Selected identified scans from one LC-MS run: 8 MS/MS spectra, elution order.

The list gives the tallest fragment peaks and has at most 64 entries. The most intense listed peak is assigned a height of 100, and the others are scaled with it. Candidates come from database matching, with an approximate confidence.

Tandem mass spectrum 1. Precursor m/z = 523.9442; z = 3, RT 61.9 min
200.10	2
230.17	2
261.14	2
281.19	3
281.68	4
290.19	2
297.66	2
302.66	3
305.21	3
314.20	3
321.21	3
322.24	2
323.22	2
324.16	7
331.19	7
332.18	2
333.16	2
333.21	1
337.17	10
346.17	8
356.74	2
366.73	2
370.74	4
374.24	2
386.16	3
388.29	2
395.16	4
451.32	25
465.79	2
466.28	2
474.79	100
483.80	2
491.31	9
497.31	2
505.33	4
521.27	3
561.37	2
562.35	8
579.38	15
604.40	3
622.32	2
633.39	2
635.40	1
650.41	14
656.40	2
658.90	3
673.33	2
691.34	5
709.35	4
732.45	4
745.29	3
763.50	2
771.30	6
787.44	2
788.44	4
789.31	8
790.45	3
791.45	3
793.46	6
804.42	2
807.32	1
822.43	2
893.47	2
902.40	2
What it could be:
* (tmtpro)-S(ph)M(ox)TSLAQK(tmtpro), confident
Modifications: a TMTpro tag on the N-terminus, phosphorylation on S1, oxidation on M2 and a TMTpro tag on K8; Theoretical neutral mass: 1568.8130 Da; Observed mass: 1568.811 Da; Residues whose order the peaks leave open: S1-S4
Peaks accounted for:
200.10	2	n/a
230.17	2	n/a
261.14	2	n/a
281.19	3	n/a
281.68	4	y2-NH3++
290.19	2	y2++
297.66	2	n/a
302.66	3	n/a
305.21	3	whole tag
314.20	3	n/a
321.21	3	n/a
322.24	2	n/a
323.22	2	n/a
324.16	7	n/a
331.19	7	n/a
332.18	2	n/a
333.16	2	n/a
333.21	1	n/a
337.17	10	n/a
346.17	8	n/a
356.74	2	n/a
366.73	2	n/a
370.74	4	n/a
374.24	2	n/a
386.16	3	n/a
388.29	2	n/a
395.16	4	n/a
451.32	25	y1+
465.79	2	n/a
466.28	2	n/a
474.79	100	n/a
483.80	2	n/a
491.31	9	n/a
497.31	2	n/a
505.33	4	n/a
521.27	3	b2-H3PO4+
561.37	2	y2-H2O+
562.35	8	y2-NH3+
579.38	15	y2+
604.40	3	n/a
622.32	2	b3-H3PO4+
633.39	2	y3-NH3+
635.40	1	n/a
650.41	14	y3+
656.40	2	n/a
658.90	3	n/a
673.33	2	n/a
691.34	5	n/a
709.35	4	b4-H3PO4+
732.45	4	n/a
745.29	3	n/a
763.50	2	y4+
771.30	6	n/a
787.44	2	n/a
788.44	4	n/a
789.31	8	b4-H2O+
790.45	3	n/a
791.45	3	n/a
793.46	6	n/a
804.42	2	n/a
807.32	1	b4+
822.43	2	b5-H3PO4+
893.47	2	b6-H3PO4+
902.40	2	b5-H2O+

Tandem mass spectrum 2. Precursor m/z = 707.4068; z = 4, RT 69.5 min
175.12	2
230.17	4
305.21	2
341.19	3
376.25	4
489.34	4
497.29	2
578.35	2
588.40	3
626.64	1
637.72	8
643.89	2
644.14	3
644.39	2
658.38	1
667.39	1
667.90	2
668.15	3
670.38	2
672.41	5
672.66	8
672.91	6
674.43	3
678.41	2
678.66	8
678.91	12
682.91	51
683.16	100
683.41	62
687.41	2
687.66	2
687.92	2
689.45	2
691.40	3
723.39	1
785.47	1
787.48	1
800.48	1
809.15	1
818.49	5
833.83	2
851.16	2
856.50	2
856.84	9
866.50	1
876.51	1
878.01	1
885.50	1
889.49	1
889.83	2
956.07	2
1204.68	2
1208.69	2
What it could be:
* (tmtpro)-AIVTEPK(tmtpro)PEK(tmtpro)PERPS(ph)R, probable
Modifications: a TMTpro tag on the N-terminus, a TMTpro tag on K7, a TMTpro tag on K10 and phosphorylation on S15; Theoretical neutral mass: 2825.5986 Da; Observed mass: 2825.598 Da; Residues whose order the peaks leave open: P6-K7, P8-E9, K10-S15
Peaks accounted for:
175.12	2	y1+
230.17	4	n/a
305.21	2	whole tag
341.19	3	y3-H3PO4+
376.25	4	b1+
489.34	4	b2+
497.29	2	y4-H3PO4+
578.35	2	y7-H3PO4++
588.40	3	b3+
626.64	1	n/a
637.72	8	n/a
643.89	2	n/a
644.14	3	n/a
644.39	2	n/a
658.38	1	n/a
667.39	1	n/a
667.90	2	n/a
668.15	3	n/a
670.38	2	y11+++
672.41	5	n/a
672.66	8	n/a
672.91	6	n/a
674.43	3	b7++
678.41	2	n/a
678.66	8	n/a
678.91	12	n/a
682.91	51	parent-H3PO4++++
683.16	100	parent-H3PO4++++ isotope
683.41	62	parent-H3PO4++++ 2nd isotope
687.41	2	n/a
687.66	2	n/a
687.92	2	n/a
689.45	2	b4+
691.40	3	y9-H3PO4++
723.39	1	y6-H3PO4+
785.47	1	n/a
787.48	1	b9++
800.48	1	b5-H2O+
809.15	1	n/a
818.49	5	b5+
833.83	2	n/a
851.16	2	n/a
856.50	2	n/a
856.84	9	n/a
866.50	1	n/a
876.51	1	n/a
878.01	1	n/a
885.50	1	internal PEK(tmtpro)PE
889.49	1	n/a
889.83	2	n/a
956.07	2	y11-H3PO4++
1204.68	2	n/a
1208.69	2	n/a

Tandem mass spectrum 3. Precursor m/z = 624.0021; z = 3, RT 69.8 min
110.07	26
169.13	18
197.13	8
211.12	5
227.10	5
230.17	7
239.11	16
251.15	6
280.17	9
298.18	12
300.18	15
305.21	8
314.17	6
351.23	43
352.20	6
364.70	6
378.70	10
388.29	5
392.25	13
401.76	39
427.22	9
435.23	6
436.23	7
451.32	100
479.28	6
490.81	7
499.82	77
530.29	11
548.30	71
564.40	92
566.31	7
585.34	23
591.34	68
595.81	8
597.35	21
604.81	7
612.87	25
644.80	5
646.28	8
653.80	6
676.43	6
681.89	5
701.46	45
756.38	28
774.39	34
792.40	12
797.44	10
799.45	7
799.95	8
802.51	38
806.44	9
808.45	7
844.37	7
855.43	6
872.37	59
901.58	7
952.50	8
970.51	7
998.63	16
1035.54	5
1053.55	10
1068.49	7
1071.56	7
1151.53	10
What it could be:
* (tmtpro)-SSS(ph)PEPVTHLK(tmtpro), confident
Modifications: a TMTpro tag on the N-terminus, phosphorylation on S3 and a TMTpro tag on K11; Theoretical neutral mass: 1868.9894 Da; Observed mass: 1868.984 Da; Residues whose order the peaks leave open: P4-E5
Peaks accounted for:
110.07	26	Imm-H
169.13	18	internal PV-CO
197.13	8	internal PV
211.12	5	internal TH-CO
227.10	5	internal PE
230.17	7	n/a
239.11	16	internal TH
251.15	6	internal HL
280.17	9	internal PVT-H2O
298.18	12	internal PVT
300.18	15	n/a
305.21	8	whole tag
314.17	6	n/a
351.23	43	y3++
352.20	6	internal THL
364.70	6	n/a
378.70	10	n/a
388.29	5	n/a
392.25	13	b1+
401.76	39	y4++
427.22	9	n/a
435.23	6	internal PVTH
436.23	7	n/a
451.32	100	y1+
479.28	6	b2+
490.81	7	y6-H2O++
499.82	77	y6++
530.29	11	n/a
548.30	71	b3-H3PO4+
564.40	92	y2+
566.31	7	n/a
585.34	23	n/a
591.34	68	parent-H3PO4+++
595.81	8	n/a
597.35	21	n/a
604.81	7	b9-H3PO4++
612.87	25	y8++
644.80	5	b9-H2O++
646.28	8	b3+
653.80	6	b9++
676.43	6	n/a
681.89	5	n/a
701.46	45	y3+
756.38	28	n/a
774.39	34	b5-H3PO4+
792.40	12	n/a
797.44	10	n/a
799.45	7	n/a
799.95	8	n/a
802.51	38	y4+
806.44	9	n/a
808.45	7	n/a
844.37	7	a5+
855.43	6	n/a
872.37	59	b5+
901.58	7	y5+
952.50	8	n/a
970.51	7	b7-H3PO4+
998.63	16	y6+
1035.54	5	n/a
1053.55	10	n/a
1068.49	7	b7+
1071.56	7	b8-H3PO4+
1151.53	10	b8-H2O+

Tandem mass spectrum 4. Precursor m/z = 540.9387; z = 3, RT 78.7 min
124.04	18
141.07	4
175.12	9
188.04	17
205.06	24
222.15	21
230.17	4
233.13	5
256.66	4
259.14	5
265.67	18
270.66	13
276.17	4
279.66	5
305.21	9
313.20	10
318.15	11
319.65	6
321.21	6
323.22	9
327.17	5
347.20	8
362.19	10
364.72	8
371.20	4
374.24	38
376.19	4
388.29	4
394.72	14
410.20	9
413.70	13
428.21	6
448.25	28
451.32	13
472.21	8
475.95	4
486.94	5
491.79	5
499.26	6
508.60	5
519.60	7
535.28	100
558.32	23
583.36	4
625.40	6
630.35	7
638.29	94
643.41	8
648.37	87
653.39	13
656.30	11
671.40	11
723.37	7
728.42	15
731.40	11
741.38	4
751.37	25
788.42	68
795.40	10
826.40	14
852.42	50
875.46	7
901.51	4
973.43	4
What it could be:
* (tmtpro)-S(ph)PSIGM(ox)LSTATR, probable
* (tmtpro)-S(ph)PSLGM(ox)LSTATR, unlikely
Modifications: a TMTpro tag on the N-terminus, phosphorylation on S1 and oxidation on M6; Theoretical neutral mass: 1619.7915 Da; Observed mass: 1619.794 Da; Residues whose order the peaks leave open: P2-S3
Peaks accounted for (best match):
124.04	18	n/a
141.07	4	n/a
175.12	9	y1+
188.04	17	n/a
205.06	24	internal GM(ox)
222.15	21	n/a
230.17	4	n/a
233.13	5	n/a
256.66	4	n/a
259.14	5	y2-NH3+
265.67	18	n/a
270.66	13	n/a
276.17	4	y2+
279.66	5	n/a
305.21	9	whole tag
313.20	10	n/a
318.15	11	internal IGM(ox)
319.65	6	n/a
321.21	6	n/a
323.22	9	n/a
327.17	5	n/a
347.20	8	y3+
362.19	10	n/a
364.72	8	n/a
371.20	4	n/a
374.24	38	n/a
376.19	4	n/a
388.29	4	n/a
394.72	14	n/a
410.20	9	n/a
413.70	13	n/a
428.21	6	n/a
448.25	28	y4+
451.32	13	n/a
472.21	8	b1+
475.95	4	n/a
486.94	5	n/a
491.79	5	n/a
499.26	6	n/a
508.60	5	n/a
519.60	7	parent-CH4SO+++
535.28	100	y5+
558.32	23	b3-H3PO4+
583.36	4	n/a
625.40	6	n/a
630.35	7	y6-H2O+
638.29	94	b3-H2O+
643.41	8	n/a
648.37	87	y6+
653.39	13	n/a
656.30	11	b3+
671.40	11	b4-H3PO4+
723.37	7	n/a
728.42	15	b5-H3PO4+
731.40	11	y7-CH4SO+
741.38	4	n/a
751.37	25	b4-H2O+
788.42	68	y8-CH4SO+
795.40	10	y7+
826.40	14	b5+
852.42	50	y8+
875.46	7	b6-H3PO4+
901.51	4	y9-CH4SO+
973.43	4	b6+

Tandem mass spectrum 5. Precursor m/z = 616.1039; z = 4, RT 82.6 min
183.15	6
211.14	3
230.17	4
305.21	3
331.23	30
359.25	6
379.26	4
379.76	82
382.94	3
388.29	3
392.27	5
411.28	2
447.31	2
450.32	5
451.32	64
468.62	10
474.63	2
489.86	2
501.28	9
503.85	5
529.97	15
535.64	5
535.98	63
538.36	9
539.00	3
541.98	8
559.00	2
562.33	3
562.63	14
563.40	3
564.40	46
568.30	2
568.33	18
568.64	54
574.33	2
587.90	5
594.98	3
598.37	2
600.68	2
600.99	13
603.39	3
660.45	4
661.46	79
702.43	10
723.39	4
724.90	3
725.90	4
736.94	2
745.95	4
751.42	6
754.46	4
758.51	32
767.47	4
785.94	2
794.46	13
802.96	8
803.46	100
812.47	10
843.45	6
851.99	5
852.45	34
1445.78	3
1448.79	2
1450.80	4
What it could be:
* (tmtpro)-RK(tmtpro)LS(ph)VGGDSDPPLK(tmtpro), confident
Modifications: a TMTpro tag on the N-terminus, a TMTpro tag on K2, phosphorylation on S4 and a TMTpro tag on K14; Theoretical neutral mass: 2460.3923 Da; Observed mass: 2460.386 Da; Residues whose order the peaks leave open: R1-K2, S4-D8, S9-D10
Peaks accounted for:
183.15	6	internal PL-CO
211.14	3	internal PL
230.17	4	n/a
305.21	3	whole tag
331.23	30	y3++
359.25	6	n/a
379.26	4	n/a
379.76	82	y4++
382.94	3	n/a
388.29	3	n/a
392.27	5	n/a
411.28	2	n/a
447.31	2	b2++
450.32	5	n/a
451.32	64	y1+
468.62	10	n/a
474.63	2	n/a
489.86	2	n/a
501.28	9	b8+++
503.85	5	b3++
529.97	15	n/a
535.64	5	n/a
535.98	63	n/a
538.36	9	b4-H3PO4++
539.00	3	n/a
541.98	8	n/a
559.00	2	n/a
562.33	3	n/a
562.63	14	n/a
563.40	3	n/a
564.40	46	y2+
568.30	2	n/a
568.33	18	n/a
568.64	54	b10+++
574.33	2	n/a
587.90	5	b5-H3PO4++
594.98	3	n/a
598.37	2	n/a
600.68	2	n/a
600.99	13	b11+++
603.39	3	n/a
660.45	4	n/a
661.46	79	y3+
702.43	10	b8-H3PO4++
723.39	4	n/a
724.90	3	n/a
725.90	4	n/a
736.94	2	n/a
745.95	4	b9-H3PO4++
751.42	6	b8++
754.46	4	n/a
758.51	32	y4+
767.47	4	n/a
785.94	2	n/a
794.46	13	n/a
802.96	8	n/a
803.46	100	b10-H3PO4++
812.47	10	n/a
843.45	6	b10-H2O++
851.99	5	b11-H3PO4++
852.45	34	b10++
1445.78	3	n/a
1448.79	2	n/a
1450.80	4	n/a

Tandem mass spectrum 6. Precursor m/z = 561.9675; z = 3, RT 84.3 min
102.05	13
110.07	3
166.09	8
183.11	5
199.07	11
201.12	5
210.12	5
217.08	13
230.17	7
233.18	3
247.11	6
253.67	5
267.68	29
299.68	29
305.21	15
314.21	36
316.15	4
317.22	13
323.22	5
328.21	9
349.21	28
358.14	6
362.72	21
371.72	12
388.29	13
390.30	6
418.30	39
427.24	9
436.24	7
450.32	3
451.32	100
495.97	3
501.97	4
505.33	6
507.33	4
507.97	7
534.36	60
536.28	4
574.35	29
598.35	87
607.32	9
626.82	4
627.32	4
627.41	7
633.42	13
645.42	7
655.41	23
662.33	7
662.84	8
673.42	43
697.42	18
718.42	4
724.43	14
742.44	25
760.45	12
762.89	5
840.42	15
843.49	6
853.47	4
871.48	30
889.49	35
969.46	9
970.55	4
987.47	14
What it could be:
* (tmtpro)-ISS(ph)VSEVM(ox)K(tmtpro), confident
Modifications: a TMTpro tag on the N-terminus, phosphorylation on S3, oxidation on M8 and a TMTpro tag on K9; Theoretical neutral mass: 1682.8811 Da; Observed mass: 1682.881 Da; Residues whose order the peaks leave open: S3-E6
Peaks accounted for:
102.05	13	Imm-E
110.07	3	n/a
166.09	8	n/a
183.11	5	n/a
199.07	11	internal SE-H2O
201.12	5	n/a
210.12	5	n/a
217.08	13	internal SE
230.17	7	n/a
233.18	3	n/a
247.11	6	internal VM(ox)
253.67	5	n/a
267.68	29	y2-CH4SO++
299.68	29	y2++
305.21	15	whole tag
314.21	36	n/a
316.15	4	internal VSE
317.22	13	y3-CH4SO++
323.22	5	n/a
328.21	9	n/a
349.21	28	y3++
358.14	6	n/a
362.72	21	n/a
371.72	12	n/a
388.29	13	n/a
390.30	6	a1+
418.30	39	b1+
427.24	9	n/a
436.24	7	n/a
450.32	3	n/a
451.32	100	y1+
495.97	3	n/a
501.97	4	n/a
505.33	6	b2+
507.33	4	n/a
507.97	7	n/a
534.36	60	y2-CH4SO+
536.28	4	n/a
574.35	29	b3-H3PO4+
598.35	87	y2+
607.32	9	n/a
626.82	4	n/a
627.32	4	n/a
627.41	7	n/a
633.42	13	y3-CH4SO+
645.42	7	n/a
655.41	23	n/a
662.33	7	n/a
662.84	8	n/a
673.42	43	b4-H3PO4+
697.42	18	y3+
718.42	4	n/a
724.43	14	n/a
742.44	25	n/a
760.45	12	b5-H3PO4+
762.89	5	n/a
840.42	15	b5-H2O+
843.49	6	n/a
853.47	4	n/a
871.48	30	n/a
889.49	35	b6-H3PO4+
969.46	9	b6-H2O+
970.55	4	n/a
987.47	14	b6+

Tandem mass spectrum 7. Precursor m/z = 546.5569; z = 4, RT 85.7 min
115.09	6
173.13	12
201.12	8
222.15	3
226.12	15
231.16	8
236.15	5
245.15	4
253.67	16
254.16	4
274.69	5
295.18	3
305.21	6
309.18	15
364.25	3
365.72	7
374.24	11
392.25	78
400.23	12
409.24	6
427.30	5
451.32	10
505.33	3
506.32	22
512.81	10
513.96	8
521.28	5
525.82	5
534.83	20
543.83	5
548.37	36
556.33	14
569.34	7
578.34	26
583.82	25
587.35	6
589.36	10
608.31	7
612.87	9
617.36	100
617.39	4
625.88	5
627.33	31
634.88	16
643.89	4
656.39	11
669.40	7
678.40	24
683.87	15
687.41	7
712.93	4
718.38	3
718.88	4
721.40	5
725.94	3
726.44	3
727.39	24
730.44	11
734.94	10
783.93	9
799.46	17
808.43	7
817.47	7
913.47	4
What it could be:
* (tmtpro)-SPQLSLSPRPTS(ph)PK(tmtpro), probable
Modifications: a TMTpro tag on the N-terminus, phosphorylation on S12 and a TMTpro tag on K14; Theoretical neutral mass: 2182.2008 Da; Observed mass: 2182.198 Da; Residues whose order the peaks leave open: P2-Q3, P8-R9, P10-S12
Peaks accounted for:
115.09	6	n/a
173.13	12	internal LS-CO
201.12	8	internal LS
222.15	3	n/a
226.12	15	internal PQ
231.16	8	n/a
236.15	5	n/a
245.15	4	n/a
253.67	16	n/a
254.16	4	internal PR
274.69	5	y2++
295.18	3	n/a
305.21	6	whole tag
309.18	15	n/a
364.25	3	a1+
365.72	7	n/a
374.24	11	n/a
392.25	78	b1+
400.23	12	n/a
409.24	6	n/a
427.30	5	n/a
451.32	10	y1+
505.33	3	n/a
506.32	22	n/a
512.81	10	n/a
513.96	8	n/a
521.28	5	n/a
525.82	5	n/a
534.83	20	y7-H3PO4++
543.83	5	n/a
548.37	36	y2+
556.33	14	n/a
569.34	7	n/a
578.34	26	y8-H3PO4++
583.82	25	y7++
587.35	6	n/a
589.36	10	a3+
608.31	7	n/a
612.87	9	n/a
617.36	100	b3+
617.39	4	y3-H3PO4+
625.88	5	n/a
627.33	31	y8++
634.88	16	y9-H3PO4++
643.89	4	n/a
656.39	11	n/a
669.40	7	n/a
678.40	24	y10-H3PO4++
683.87	15	y9++
687.41	7	n/a
712.93	4	n/a
718.38	3	y10-H2O++
718.88	4	y10-H2O++ isotope
721.40	5	n/a
725.94	3	n/a
726.44	3	n/a
727.39	24	y10++
730.44	11	b4+
734.94	10	y11-H3PO4++
783.93	9	y11++
799.46	17	b5-H2O+
808.43	7	n/a
817.47	7	b5+
913.47	4	y5+

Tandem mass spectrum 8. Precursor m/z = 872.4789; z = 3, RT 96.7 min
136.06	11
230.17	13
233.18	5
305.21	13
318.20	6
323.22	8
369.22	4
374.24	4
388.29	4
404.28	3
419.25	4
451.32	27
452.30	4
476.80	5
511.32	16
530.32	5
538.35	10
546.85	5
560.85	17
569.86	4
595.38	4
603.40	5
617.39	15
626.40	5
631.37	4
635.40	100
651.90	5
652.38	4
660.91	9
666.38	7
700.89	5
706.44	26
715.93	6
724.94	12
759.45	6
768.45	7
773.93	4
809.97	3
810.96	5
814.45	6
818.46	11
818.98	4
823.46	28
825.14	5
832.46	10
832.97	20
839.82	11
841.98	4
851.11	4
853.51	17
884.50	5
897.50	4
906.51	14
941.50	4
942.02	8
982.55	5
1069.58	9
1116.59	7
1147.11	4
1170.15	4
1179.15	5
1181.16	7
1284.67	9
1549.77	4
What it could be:
* (tmtpro)-NK(tmtpro)TS(ph)VISQSEFAPSK(tmtpro), probable
Modifications: a TMTpro tag on the N-terminus, a TMTpro tag on K2, phosphorylation on S4 and a TMTpro tag on K15; Theoretical neutral mass: 2614.4189 Da; Observed mass: 2614.415 Da; Residues whose order the peaks leave open: K2-T3, S4-I6, S7-Q8
Peaks accounted for:
136.06	11	n/a
230.17	13	n/a
233.18	5	n/a
305.21	13	whole tag
318.20	6	y3++
323.22	8	n/a
369.22	4	n/a
374.24	4	n/a
388.29	4	n/a
404.28	3	n/a
419.25	4	b1+
451.32	27	y1+
452.30	4	n/a
476.80	5	b3++
511.32	16	b4-H3PO4++
530.32	5	n/a
538.35	10	y2+
546.85	5	n/a
560.85	17	b5-H3PO4++
569.86	4	n/a
595.38	4	n/a
603.40	5	n/a
617.39	15	y3-H2O+
626.40	5	n/a
631.37	4	n/a
635.40	100	y3+
651.90	5	n/a
652.38	4	n/a
660.91	9	b7-H3PO4++
666.38	7	b6++
700.89	5	b7-H2O++
706.44	26	y4+
715.93	6	n/a
724.94	12	b8-H3PO4++
759.45	6	n/a
768.45	7	b9-H3PO4++
773.93	4	b8++
809.97	3	n/a
810.96	5	n/a
814.45	6	n/a
818.46	11	n/a
818.98	4	n/a
823.46	28	n/a
825.14	5	n/a
832.46	10	n/a
832.97	20	b10-H3PO4++
839.82	11	parent-H3PO4+++
841.98	4	n/a
851.11	4	n/a
853.51	17	y5+
884.50	5	n/a
897.50	4	n/a
906.51	14	b11-H3PO4++
941.50	4	n/a
942.02	8	b12-H3PO4++
982.55	5	y6+
1069.58	9	y7+
1116.59	7	n/a
1147.11	4	n/a
1170.15	4	n/a
1179.15	5	n/a
1181.16	7	n/a
1284.67	9	y9+
1549.77	4	n/a

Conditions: Phosphoproteomics runs (pSer/pThr/pTyr) of TMT-labelled multiplexed samples, acquired in several TMT batches, each fractionated before LC-MS. TMT-labelled peptides enriched for phosphopeptides (pS/pT/pY), fractionated, analysed by LC-MS with a 180 min gradient. Sample details: fraction: 1. Digestion: trypsin. Which fragmentation method? HCD.